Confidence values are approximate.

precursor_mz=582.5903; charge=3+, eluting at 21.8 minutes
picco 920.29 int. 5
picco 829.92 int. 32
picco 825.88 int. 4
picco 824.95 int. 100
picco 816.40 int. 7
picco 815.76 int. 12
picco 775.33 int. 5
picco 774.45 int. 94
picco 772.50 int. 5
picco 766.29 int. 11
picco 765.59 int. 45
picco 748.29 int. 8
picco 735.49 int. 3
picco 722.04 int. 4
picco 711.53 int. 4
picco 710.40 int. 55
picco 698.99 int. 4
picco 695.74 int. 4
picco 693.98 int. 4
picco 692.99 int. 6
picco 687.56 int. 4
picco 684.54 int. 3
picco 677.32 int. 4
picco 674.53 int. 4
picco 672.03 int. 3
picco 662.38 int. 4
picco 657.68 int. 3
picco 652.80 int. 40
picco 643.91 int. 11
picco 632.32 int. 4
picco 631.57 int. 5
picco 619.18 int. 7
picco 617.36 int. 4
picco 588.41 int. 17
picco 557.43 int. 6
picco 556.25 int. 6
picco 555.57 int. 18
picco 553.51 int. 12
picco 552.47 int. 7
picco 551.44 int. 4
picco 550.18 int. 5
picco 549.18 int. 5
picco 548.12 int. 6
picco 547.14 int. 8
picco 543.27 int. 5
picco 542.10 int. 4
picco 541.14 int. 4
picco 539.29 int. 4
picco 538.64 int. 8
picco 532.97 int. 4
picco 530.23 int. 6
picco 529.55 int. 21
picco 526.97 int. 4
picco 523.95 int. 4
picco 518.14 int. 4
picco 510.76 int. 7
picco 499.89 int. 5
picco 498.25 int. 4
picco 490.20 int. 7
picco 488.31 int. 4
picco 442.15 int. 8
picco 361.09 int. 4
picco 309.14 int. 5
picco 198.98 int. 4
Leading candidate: PTQDEVRGDEEEGER (confidence 99%)
Modified residues: none
Formula: C68H108N22O32
Error: -0.5 ppm
Share of listed intensity explained: 56%
Cleavages seen: 10 of 14
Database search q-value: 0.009
Measured neutral mass: 1744.749 Da
Peptide ends: one end was not made by the enzyme
Ion assignments: b(2) at 198.98 | b(3)-18 at 309.14 | y(3) at 361.09 | y(4) at 490.20 | y(9)-18(2+) at 529.55 | b(10)-18(2+) or b(10)-17(2+) at 555.57 | y(10)(2+) at 588.41 | y(5) at 619.18 | y(11)-18(2+) at 643.91 | y(11)(2+) at 652.80 | y(12)(2+) at 710.40 | y(6) at 748.29 | y(13)(2+) at 774.45 | y(14)-18(2+) at 815.76 | y(14)(2+) at 824.95 | y(8) at 920.29

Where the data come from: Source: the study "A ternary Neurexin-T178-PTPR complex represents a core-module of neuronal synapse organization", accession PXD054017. Organisms in this study: Mus musculus and Rattus norvegicus. Sample conditions: material: brain membrane fraction; treatment: affinity purification with anti-GBRG2; method: Orbitrap Elite, CID top10. Protease used: trypsin. Expect fragment mass errors of up to 0.5 m/z.